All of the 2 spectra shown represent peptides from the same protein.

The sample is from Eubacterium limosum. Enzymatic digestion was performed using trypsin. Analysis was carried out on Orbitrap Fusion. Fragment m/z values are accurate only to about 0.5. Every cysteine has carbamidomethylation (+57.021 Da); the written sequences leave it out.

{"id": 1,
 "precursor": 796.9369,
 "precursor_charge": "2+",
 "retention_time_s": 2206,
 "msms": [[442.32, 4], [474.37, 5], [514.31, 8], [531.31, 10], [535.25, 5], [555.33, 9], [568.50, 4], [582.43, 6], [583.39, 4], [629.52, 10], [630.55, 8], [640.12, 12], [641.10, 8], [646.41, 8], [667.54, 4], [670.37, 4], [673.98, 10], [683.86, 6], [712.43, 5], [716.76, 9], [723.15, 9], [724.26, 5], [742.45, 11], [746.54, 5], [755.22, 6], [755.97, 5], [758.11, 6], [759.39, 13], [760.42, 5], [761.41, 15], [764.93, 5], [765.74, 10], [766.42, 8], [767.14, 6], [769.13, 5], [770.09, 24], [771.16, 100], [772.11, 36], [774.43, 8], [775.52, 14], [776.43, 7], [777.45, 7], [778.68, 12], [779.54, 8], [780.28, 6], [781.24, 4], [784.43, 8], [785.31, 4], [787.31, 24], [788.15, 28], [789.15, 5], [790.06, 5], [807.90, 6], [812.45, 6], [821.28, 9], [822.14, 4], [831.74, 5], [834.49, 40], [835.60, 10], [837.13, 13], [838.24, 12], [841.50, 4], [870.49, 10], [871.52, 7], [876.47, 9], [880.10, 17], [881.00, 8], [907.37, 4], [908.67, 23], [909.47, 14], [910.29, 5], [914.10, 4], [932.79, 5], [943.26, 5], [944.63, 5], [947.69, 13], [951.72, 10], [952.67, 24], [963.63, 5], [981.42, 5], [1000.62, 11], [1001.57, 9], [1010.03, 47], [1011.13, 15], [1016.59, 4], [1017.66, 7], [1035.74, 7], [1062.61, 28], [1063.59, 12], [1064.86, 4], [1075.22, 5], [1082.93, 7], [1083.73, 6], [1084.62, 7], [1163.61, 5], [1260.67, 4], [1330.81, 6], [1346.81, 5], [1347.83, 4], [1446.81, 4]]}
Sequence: FVNGLDIGFVGDIVK (99%)
Peak annotations: 834.49 y8; 1062.61 y10 or b10; 788.15 prec-H2O^2; 947.69 y9; 759.39 b7; 742.45 b7-NH3; 531.31 y5 or b5; 673.98 y13^2; 835.60 y8 isotope; 646.41 b6; 1346.81 y13; 963.63 b9; 1446.81 b14

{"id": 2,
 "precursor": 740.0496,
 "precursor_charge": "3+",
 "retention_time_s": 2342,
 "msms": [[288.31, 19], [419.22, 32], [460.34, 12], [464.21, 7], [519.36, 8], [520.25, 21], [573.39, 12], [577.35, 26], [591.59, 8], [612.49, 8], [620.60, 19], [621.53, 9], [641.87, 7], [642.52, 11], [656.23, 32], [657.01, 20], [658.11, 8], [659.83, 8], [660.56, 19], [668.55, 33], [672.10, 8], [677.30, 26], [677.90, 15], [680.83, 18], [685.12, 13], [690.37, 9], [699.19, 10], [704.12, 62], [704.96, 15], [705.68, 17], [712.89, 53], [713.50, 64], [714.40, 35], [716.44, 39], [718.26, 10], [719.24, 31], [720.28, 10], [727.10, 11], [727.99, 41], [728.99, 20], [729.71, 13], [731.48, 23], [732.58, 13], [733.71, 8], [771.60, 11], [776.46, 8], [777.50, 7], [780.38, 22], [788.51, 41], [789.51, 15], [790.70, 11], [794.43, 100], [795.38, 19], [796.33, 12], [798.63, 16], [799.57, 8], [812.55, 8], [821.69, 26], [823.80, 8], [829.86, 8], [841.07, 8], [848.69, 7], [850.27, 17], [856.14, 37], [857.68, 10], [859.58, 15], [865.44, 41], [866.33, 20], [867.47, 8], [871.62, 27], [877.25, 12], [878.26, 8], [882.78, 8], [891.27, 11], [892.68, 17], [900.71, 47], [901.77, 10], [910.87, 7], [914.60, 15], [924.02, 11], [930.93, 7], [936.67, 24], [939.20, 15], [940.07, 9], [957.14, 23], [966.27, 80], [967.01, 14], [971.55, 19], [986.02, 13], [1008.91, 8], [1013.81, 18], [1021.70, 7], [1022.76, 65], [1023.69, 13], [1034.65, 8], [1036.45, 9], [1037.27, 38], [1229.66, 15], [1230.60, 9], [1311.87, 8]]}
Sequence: VEHSLLLELFTAAGCGTMIR (99%)
Peak annotations: 794.43 y7; 966.27 b18^2; 1022.76 b19^2; 704.12 b13-H2O^2; 712.89 b13^2; 900.71 b17^2; 865.44 y8; 668.55 b12-H2O^2; 419.22 y3; 577.35 y5; 821.69 b15^2; 957.14 b18-H2O^2; 520.25 y4; 866.33 y8 isotope; 795.38 y7 isotope; 288.31 y2; 850.27 b16^2; 841.07 b16-H2O^2; 591.59 b10^2; 812.55 b15-H2O^2; 519.36 y10^2; 776.46 y7-H2O; 1034.65 b9; 641.87 b11^2

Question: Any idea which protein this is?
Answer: Acetylglutamate kinase (argB, A0AAC9W4K4).

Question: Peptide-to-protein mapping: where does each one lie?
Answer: FVNGLDIGFVGDIVK (143-157), VEHSLLLELFTAAGCGTMIR (273-292).

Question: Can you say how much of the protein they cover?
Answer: In residues: 35 of 298, or 12%.